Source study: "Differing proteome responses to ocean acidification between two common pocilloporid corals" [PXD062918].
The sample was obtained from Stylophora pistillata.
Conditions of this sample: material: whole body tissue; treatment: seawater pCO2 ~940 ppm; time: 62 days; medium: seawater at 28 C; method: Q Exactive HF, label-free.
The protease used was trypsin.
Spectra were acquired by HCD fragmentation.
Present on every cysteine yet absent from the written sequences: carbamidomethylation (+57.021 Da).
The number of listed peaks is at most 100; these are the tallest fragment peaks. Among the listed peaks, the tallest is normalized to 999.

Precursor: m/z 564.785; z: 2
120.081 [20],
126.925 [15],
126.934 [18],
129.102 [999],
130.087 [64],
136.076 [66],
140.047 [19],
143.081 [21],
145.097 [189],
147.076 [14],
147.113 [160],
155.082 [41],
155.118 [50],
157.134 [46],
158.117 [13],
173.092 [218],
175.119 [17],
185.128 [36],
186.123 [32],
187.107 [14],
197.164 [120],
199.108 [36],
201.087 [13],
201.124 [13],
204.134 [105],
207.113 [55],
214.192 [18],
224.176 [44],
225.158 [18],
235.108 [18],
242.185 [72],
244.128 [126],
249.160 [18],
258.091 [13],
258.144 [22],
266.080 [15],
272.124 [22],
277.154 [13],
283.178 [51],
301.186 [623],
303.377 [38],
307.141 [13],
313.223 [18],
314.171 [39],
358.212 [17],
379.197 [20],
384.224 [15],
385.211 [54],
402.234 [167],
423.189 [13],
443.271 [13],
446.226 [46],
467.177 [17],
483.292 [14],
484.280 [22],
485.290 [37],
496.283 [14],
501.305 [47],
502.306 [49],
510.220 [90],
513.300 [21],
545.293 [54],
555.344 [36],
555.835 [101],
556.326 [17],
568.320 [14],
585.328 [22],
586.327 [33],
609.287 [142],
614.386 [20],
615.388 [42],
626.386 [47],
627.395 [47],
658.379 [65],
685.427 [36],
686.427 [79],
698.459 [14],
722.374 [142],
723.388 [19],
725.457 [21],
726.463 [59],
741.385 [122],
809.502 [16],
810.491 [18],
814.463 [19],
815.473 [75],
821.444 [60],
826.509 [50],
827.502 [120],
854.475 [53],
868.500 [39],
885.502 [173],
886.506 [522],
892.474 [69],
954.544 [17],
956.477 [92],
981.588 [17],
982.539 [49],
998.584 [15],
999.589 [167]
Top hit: TAAYIVSM(+15.99)EK (confidence 0.99)
Chemical formula: C49H81N11O17S; Matched intensity: 38%; Bond coverage: 7 of 9; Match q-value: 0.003; Species: Stylophora pistillata; Stretches of unproven order: T1-A2, M8-E9
Ions assigned:
147.113 → y1 +K
423.189 → y3 +M(+15.99)E
510.220 → y4 +S
609.287 → y5 +V
722.374 → y6 +I
956.477 → y8 +AY
173.092 → b2 +TA
244.128 → b3 +A
129.102 → y1-H2O
130.087 → y1-NH3
258.144 → y2-H2O
446.226 → y4-CH4SO
545.293 → y5-CH4SO
658.379 → y6-CH4SO
821.444 → y7-CH4SO
892.474 → y8-CH4SO
155.082 → b2-H2O
145.097 → a2
136.076 → imm(Y)